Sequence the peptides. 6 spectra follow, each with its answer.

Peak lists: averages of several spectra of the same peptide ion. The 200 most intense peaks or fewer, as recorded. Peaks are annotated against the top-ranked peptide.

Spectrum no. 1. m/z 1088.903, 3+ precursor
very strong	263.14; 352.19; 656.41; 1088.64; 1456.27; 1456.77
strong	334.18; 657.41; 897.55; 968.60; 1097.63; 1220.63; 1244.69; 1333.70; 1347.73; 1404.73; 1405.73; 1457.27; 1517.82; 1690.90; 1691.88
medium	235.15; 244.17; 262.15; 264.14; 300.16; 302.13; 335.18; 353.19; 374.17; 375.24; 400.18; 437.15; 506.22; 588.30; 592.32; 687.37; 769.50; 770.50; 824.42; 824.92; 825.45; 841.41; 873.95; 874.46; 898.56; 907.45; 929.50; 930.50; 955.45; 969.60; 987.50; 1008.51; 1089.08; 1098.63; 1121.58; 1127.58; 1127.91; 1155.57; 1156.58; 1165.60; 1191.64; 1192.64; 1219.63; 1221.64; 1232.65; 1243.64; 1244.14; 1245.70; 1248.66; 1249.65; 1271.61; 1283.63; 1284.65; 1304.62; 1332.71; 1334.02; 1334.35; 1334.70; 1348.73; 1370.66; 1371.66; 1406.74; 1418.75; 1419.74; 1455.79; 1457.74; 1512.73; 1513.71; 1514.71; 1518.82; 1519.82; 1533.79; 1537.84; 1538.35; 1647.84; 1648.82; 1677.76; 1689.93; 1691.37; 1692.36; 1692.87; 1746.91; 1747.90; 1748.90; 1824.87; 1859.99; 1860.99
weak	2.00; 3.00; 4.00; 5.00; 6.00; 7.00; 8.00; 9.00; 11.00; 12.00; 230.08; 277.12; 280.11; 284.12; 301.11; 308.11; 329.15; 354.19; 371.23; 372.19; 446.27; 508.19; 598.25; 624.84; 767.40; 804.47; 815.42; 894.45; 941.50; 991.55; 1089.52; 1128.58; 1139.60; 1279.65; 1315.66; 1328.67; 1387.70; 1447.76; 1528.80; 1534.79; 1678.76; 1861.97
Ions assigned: y2 at 262.15 | y3 at 375.24 | y4 at 446.27 | y6 at 656.41 | y7 at 769.50 | y8 at 897.55 | y9 at 968.60 | y10 at 1097.63 | y11 at 1244.69 | y12 at 1404.73 | y13 at 1517.82 | b3 at 300.16 | b9 at 991.55 | b11 at 1191.64 | b12 at 1248.66 | b12++ at 624.84 | b13 at 1347.73 | b14 at 1418.75 | b15 at 1533.79 | b15++ at 767.40 | y12-NH3 at 1387.70 | int(EAQ) at 329.15 | int(C(+57.02)FE) at 437.15 | int(C(+57.02)FEA) at 508.19 | y6 M+1 at 657.41 | y7 M+1 at 770.50 | y8 M+1 at 898.56 | y9 M+1 at 969.60 | y10 M+1 at 1098.63 | b11 M+1 at 1192.64 | y11 M+1 at 1245.70 | b12 M+1 at 1249.65 | b13 M+1 at 1348.73 | y12 M+1 at 1405.73 | y12 M+2 at 1406.74 | b14 M+1 at 1419.74 | y13 M+1 at 1518.82 | y13 M+2 at 1519.82 | b15 M+1 at 1534.79
Match: LADVQTLLHEAGVADN(+0.98)VIC(+57.02)FEAQIPLALSR
Reliability: 99%
Lower-ranked matches: -
Elemental formula: C144H234N38O46S | Order not shown by the fragments: L1-D3, V4-H9, E10-A11, N16-V17, P25-L26, S29-R30

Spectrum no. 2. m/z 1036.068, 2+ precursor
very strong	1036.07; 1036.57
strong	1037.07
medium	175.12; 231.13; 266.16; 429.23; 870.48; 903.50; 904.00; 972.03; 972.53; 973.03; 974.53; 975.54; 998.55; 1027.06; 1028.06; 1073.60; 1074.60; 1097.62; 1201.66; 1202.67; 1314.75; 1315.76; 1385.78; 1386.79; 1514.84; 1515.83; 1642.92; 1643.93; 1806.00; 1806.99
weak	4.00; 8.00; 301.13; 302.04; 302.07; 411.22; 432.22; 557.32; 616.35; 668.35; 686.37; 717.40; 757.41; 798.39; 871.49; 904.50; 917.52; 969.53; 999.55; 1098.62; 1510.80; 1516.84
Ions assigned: y1 at 175.12 | y3 at 432.22 | y5 at 616.35 | y6 at 717.40 | y8 at 917.52 | y9 at 974.53 | y10 at 1073.60 | y11 at 1201.66 | y12 at 1314.75 | y13 at 1385.78 | y14 at 1514.84 | y15 at 1642.92 | y16 at 1806.00 | y16++ at 903.50 | y17++ at 972.03 | b2 at 266.16 | b3 at 429.23 | b4 at 557.32 | b5 at 686.37 | b6 at 757.41 | b7 at 870.48 | b8 at 998.55 | b9 at 1097.62 | b3-H2O at 411.22 | b5-H2O at 668.35 | p-H2O++ at 1027.06 | p++ at 1036.07 | int(HY) at 301.13 | b7 M+1 at 871.49 | y16++ M+1 at 904.00 | y16++ M+2 at 904.50 | y17++ M+1 at 972.53 | y17++ M+2 at 973.03 | y9 M+1 at 975.54 | b8 M+1 at 999.55 | p++ M+1 at 1036.57 | p++ M+2 at 1037.07 | y10 M+1 at 1074.60 | b9 M+1 at 1098.62 | y11 M+1 at 1202.67 | y12 M+1 at 1315.76 | y13 M+1 at 1386.79 | y14 M+1 at 1515.83 | y14 M+2 at 1516.84 | y15 M+1 at 1643.93 | y16 M+1 at 1806.99
Match: KHYKEALQVGSLTAIQER
Reliability: 99%
Lower-ranked matches: -
Elemental formula: C91H151N27O28 | Order not shown by the fragments: S11-L12, A14-I15, Q16-E17

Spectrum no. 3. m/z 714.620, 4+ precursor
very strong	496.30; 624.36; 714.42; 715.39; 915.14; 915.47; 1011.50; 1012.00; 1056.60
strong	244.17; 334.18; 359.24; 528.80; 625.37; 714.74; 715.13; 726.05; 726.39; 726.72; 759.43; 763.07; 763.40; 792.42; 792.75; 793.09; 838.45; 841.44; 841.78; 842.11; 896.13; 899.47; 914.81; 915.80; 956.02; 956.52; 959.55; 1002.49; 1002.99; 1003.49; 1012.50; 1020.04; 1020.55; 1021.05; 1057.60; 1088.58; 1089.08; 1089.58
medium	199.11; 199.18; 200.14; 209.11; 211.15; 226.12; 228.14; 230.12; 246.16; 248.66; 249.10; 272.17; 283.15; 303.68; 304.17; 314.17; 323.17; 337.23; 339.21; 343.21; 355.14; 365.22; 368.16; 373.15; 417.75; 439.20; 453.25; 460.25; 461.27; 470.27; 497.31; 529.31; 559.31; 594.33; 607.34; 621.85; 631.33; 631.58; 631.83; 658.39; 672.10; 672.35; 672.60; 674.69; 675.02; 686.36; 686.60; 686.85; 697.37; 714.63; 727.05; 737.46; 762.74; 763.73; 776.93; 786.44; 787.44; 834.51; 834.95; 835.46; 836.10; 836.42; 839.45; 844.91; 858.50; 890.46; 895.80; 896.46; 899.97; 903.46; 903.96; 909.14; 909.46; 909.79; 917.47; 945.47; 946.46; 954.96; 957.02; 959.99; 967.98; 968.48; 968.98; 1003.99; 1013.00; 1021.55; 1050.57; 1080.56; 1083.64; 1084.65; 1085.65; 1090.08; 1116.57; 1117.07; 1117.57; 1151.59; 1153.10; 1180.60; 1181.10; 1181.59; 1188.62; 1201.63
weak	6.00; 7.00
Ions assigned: y2 at 246.16 | y3 at 359.24 | y4 at 496.30 | y4++ at 248.66 | y5 at 624.36 | y6 at 737.46 | y7 at 834.51 | y7++ at 417.75 | y8++ at 461.27 | y14++ at 834.95 | y15++ at 899.47 | y16++ at 956.02 | y17++ at 1020.04 | y18++ at 1088.58 | y18+++ at 726.05 | y20+++ at 792.42 | y21+++ at 841.44 | y21++++ at 631.33 | y22+++ at 895.80 | y22++++ at 672.10 | y23+++ at 914.81 | y23++++ at 686.36 | b3 at 334.18 | b8 at 945.47 | b15++ at 903.46 | b16++ at 967.98 | b17++ at 1011.50 | b19++ at 1116.57 | b20++ at 1180.60 | y5-NH3 at 607.34 | y5-NH3++ at 304.17 | b17-H2O++ at 1002.49 | a8 at 917.47 | p++++ at 714.63 | int(PI) at 211.15 | int(PIQ) at 339.21 | int(GYF) at 368.16 | int(GYFA) at 439.20 | y4 M+1 at 497.31 | y5 M+1 at 625.37 | y21++++ M+1 at 631.58 | y21++++ M+2 at 631.83 | y22++++ M+1 at 672.35 | y22++++ M+2 at 672.60 | y23++++ M+1 at 686.60 | y23++++ M+2 at 686.85 | y18+++ M+1 at 726.39 | y18+++ M+2 at 726.72 | y18+++ M+3 at 727.05 | y20+++ M+1 at 792.75 | y20+++ M+2 at 793.09 | y14++ M+1 at 835.46 | y21+++ M+1 at 841.78 | y21+++ M+2 at 842.11 | y22+++ M+1 at 896.13 | y22+++ M+2 at 896.46 | y15++ M+1 at 899.97 | b15++ M+1 at 903.96 | y23+++ M+1 at 915.14 | y23+++ M+2 at 915.47 | y23+++ M+3 at 915.80 | b8 M+1 at 946.46 | y16++ M+1 at 956.52 | y16++ M+2 at 957.02 | b16++ M+1 at 968.48 | b16++ M+2 at 968.98 | b17-H2O++ M+1 at 1002.99 | b17-H2O++ M+2 at 1003.49 | b17-H2O++ M+3 at 1003.99 | b17++ M+1 at 1012.00 | b17++ M+2 at 1012.50 | b17++ M+3 at 1013.00 | y17++ M+1 at 1020.55 | y17++ M+2 at 1021.05 | y17++ M+3 at 1021.55 | y18++ M+1 at 1089.08 | y18++ M+2 at 1089.58 | y18++ M+3 at 1090.08 | b19++ M+1 at 1117.07 | b19++ M+2 at 1117.57 | b20++ M+1 at 1181.10 | b20++ M+2 at 1181.59
Match: LGYFAQHQLEYLRADESPIQHLAR
Reliability: 99%
Lower-ranked matches: -
Elemental formula: C129H195N37O37 | Order not shown by the fragments: A5-Q6, Y11-D15, A23-R24

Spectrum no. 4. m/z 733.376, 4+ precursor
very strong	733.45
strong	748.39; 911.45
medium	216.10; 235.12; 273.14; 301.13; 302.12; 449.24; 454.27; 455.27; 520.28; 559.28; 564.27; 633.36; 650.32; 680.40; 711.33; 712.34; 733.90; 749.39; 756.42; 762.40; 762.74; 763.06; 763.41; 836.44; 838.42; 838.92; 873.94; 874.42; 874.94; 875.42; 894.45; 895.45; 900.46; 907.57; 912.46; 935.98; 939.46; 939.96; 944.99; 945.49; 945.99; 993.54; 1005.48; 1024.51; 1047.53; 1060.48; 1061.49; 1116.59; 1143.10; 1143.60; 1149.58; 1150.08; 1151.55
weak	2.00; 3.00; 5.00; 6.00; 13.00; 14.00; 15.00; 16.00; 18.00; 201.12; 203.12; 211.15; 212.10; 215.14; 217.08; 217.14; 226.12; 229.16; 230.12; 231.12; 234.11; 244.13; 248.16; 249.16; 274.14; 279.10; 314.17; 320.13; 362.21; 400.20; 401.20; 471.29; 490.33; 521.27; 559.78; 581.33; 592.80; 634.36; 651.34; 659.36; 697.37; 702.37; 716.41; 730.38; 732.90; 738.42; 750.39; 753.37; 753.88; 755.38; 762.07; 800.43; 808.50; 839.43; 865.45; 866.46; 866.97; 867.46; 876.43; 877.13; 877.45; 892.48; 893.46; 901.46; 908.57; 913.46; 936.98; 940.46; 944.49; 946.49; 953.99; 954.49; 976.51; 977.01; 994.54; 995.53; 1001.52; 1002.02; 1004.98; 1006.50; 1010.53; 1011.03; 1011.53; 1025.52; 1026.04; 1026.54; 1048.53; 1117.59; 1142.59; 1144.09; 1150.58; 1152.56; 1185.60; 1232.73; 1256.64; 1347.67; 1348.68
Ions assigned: y2 at 248.16 | y3 at 362.21 | y4 at 449.24 | y5 at 520.28 | y6 at 633.36 | y7 at 748.39 | y8 at 911.45 | b6 at 650.32 | b7 at 763.41 | b8 at 894.45 | b10 at 1151.55 | b12 at 1347.67 | b18++ at 953.99 | b19++ at 1010.53 | b21++ at 1149.58 | y7-H2O at 730.38 | b8-H2O at 876.43 | b9-H2O at 1005.48 | b18-H2O++ at 944.99 | b19-H2O++ at 1001.52 | a8 at 866.46 | int(GSV-H2O) at 226.12 | int(GSV) at 244.13 | int(ATT) at 274.14 | y5 M+1 at 521.27 | y6 M+1 at 634.36 | y7 M+1 at 749.39 | y7 M+2 at 750.39 | a8 M+1 at 867.46 | b8 M+1 at 895.45 | y8 M+1 at 912.46 | y8 M+2 at 913.46 | b18-H2O++ M+1 at 945.49 | b18-H2O++ M+2 at 945.99 | b18-H2O++ M+3 at 946.49 | b18++ M+1 at 954.49 | b19-H2O++ M+1 at 1002.02 | b9-H2O M+1 at 1006.50 | b19++ M+1 at 1011.03 | b19++ M+2 at 1011.53 | b21++ M+1 at 1150.08 | b21++ M+2 at 1150.58 | b10 M+1 at 1152.56 | b12 M+1 at 1348.68
Match: KYDGSVLMEQPVKATTGTLYDLASNTK
Reliability: 99%
Lower-ranked matches: -
Elemental formula: C128H208N32O44S | Order not shown by the fragments: K1-V6, E9-Q10, P11-V12, K13-T18, T26-K27

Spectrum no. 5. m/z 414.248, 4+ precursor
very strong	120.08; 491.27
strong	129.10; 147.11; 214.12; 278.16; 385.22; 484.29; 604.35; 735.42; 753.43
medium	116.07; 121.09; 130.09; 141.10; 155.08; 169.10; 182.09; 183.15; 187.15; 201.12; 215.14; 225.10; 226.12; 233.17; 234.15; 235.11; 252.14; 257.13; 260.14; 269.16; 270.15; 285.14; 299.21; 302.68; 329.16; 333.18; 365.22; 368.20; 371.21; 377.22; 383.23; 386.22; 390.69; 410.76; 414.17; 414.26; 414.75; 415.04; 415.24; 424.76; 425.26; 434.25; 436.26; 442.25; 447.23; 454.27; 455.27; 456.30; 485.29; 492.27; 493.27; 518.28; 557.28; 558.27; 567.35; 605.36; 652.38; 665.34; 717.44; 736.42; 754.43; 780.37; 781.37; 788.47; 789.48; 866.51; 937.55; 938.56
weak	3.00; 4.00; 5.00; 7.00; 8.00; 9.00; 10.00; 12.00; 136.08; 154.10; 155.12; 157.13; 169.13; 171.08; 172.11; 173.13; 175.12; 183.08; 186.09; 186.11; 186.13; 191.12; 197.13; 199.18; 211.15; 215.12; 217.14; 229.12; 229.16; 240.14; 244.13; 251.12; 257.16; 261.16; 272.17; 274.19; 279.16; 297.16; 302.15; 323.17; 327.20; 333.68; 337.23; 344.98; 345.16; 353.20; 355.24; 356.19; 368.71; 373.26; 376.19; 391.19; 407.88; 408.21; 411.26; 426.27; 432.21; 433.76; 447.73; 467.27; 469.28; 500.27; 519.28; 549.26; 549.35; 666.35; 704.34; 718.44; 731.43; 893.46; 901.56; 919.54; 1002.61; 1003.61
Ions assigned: y1 at 147.11 | y2 at 278.16 | y3 at 377.22 | y4 at 434.25 | y5 at 491.27 | y6 at 604.35 | y6++ at 302.68 | y7 at 717.44 | y8 at 788.47 | y9 at 901.56 | y10 at 1002.61 | b2 at 257.16 | b4 at 385.22 | b5 at 484.29 | b7 at 652.38 | b8 at 753.43 | b9 at 866.51 | b9++ at 433.76 | b10 at 937.55 | b10++ at 469.28 | y1-H2O at 129.10 | y1-NH3 at 130.09 | y2-H2O at 260.14 | b2-NH3 at 240.14 | b2-H2O++ at 120.08 | b3-NH3 at 297.16 | b5-NH3 at 467.27 | b8-H2O at 735.42 | b9-H2O++ at 424.76 | b10-H2O at 919.54 | a5 at 456.30 | p++++ at 414.26 | int(PA-CO) at 141.10 | int(PA) at 169.10 | int(VP-CO) at 169.13 | int(QG) at 186.09 | int(TI-CO) at 187.15 | int(VP) at 197.13 | int(GGV) at 214.12 | int(TI) at 215.14 | int(PAT-H2O) at 252.14 | int(QGA) at 257.13 | int(PAT) at 270.15 | int(IGGV) at 327.20 | int(GGVM) at 345.16 | int(AIIG) at 355.24 | int(QGAV) at 356.19 | int(PATI) at 383.23 | int(PATIA) at 454.27 | int(PATIAI) at 567.35 | int(GGV) M+1 at 215.12 | y2 M+1 at 279.16 | b4 M+1 at 386.22 | b9-H2O++ M+1 at 425.26 | int(PATIA) M+1 at 455.27 | b5 M+1 at 485.29 | y5 M+1 at 492.27 | y5 M+2 at 493.27 | y6 M+1 at 605.36 | y7 M+1 at 718.44 | b8-H2O M+1 at 736.42 | b8 M+1 at 754.43 | y8 M+1 at 789.48 | b10 M+1 at 938.56 | y10 M+1 at 1003.61
Match: KQGAVPATIAIIGGVMK
Reliability: 99%
Lower-ranked matches: -
Elemental formula: C74H132N20O20S | Order not shown by the fragments: K1-Q2, G3-A4, P6-A7

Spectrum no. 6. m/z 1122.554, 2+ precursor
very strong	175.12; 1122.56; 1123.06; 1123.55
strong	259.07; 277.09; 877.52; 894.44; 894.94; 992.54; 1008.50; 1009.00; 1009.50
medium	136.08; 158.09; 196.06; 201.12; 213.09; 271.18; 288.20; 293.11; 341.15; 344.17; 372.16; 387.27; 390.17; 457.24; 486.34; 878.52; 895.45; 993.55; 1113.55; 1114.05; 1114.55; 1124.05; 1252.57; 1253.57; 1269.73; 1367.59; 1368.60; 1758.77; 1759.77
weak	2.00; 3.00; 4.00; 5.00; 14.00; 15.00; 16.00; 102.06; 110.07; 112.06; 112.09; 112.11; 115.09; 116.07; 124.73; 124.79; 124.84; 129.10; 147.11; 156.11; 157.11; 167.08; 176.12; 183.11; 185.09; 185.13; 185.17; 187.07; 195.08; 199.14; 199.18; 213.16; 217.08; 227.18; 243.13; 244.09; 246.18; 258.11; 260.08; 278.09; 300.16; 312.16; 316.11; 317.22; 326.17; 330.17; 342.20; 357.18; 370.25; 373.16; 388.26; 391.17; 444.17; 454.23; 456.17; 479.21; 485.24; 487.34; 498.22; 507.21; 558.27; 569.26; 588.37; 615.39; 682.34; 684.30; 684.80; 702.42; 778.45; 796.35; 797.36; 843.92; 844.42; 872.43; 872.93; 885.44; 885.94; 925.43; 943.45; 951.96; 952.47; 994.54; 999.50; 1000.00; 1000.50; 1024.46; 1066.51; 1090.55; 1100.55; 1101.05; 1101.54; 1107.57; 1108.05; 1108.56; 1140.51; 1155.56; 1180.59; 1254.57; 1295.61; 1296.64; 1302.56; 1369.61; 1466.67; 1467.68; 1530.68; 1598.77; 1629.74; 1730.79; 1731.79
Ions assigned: y1 at 175.12 | y2 at 288.20 | y3 at 387.27 | y4 at 486.34 | y5 at 615.39 | y6 at 778.45 | y7 at 877.52 | y8 at 992.54 | y15++ at 843.92 | y16++ at 894.44 | y17++ at 951.96 | y18++ at 1008.50 | b3 at 342.20 | b5 at 558.27 | b12 at 1252.57 | b13 at 1367.59 | b14 at 1466.67 | b15 at 1629.74 | b16 at 1758.77 | y1-H2O at 157.11 | y1-NH3 at 158.09 | y2-NH3 at 271.18 | y3-NH3 at 370.25 | y11-NH3 at 1296.64 | y14-NH3 at 1598.77 | y16-H2O++ at 885.44 | y17-NH3++ at 943.45 | y18-H2O++ at 999.50 | a2 at 201.12 | a16 at 1730.79 | p-H2O++ at 1113.55 | p++ at 1122.56 | int(LA) at 185.13 | int(VL-CO) at 185.17 | int(VV) at 199.14 | int(VL) at 213.16 | int(DT) at 217.08 | int(YE) at 293.11 | int(LDT-H2O) at 312.16 | int(LDT) at 330.17 | int(DVYE) at 507.21 | immonium E at 102.06 | immonium R-NH3 at 112.09 | immonium Y at 136.08 | y1 M+1 at 176.12 | y4 M+1 at 487.34 | y15++ M+1 at 844.42 | y7 M+1 at 878.52 | y16-H2O++ M+1 at 885.94 | y16++ M+1 at 894.94 | y16++ M+2 at 895.45 | y17++ M+1 at 952.47 | y8 M+1 at 993.55 | y8 M+2 at 994.54 | y18-H2O++ M+1 at 1000.00 | y18-H2O++ M+2 at 1000.50 | y18++ M+1 at 1009.00 | y18++ M+2 at 1009.50 | p-H2O++ M+1 at 1114.05 | p-H2O++ M+2 at 1114.55 | p++ M+1 at 1123.06 | p++ M+2 at 1123.55 | p++ M+3 at 1124.05 | b12 M+1 at 1253.57 | b12 M+2 at 1254.57 | b13 M+1 at 1368.60 | b13 M+2 at 1369.61 | b14 M+1 at 1467.68 | a16 M+1 at 1731.79 | b16 M+1 at 1759.77
Match: LDLDTASSQLADDVYEVVLR with a sodium ion in place of a proton (+21.982 Da) (unlocalised)
Reliability: 99%
Lower-ranked matches: -

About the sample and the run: The sample is from Escherichia coli. Ion dissociation was performed by HCD.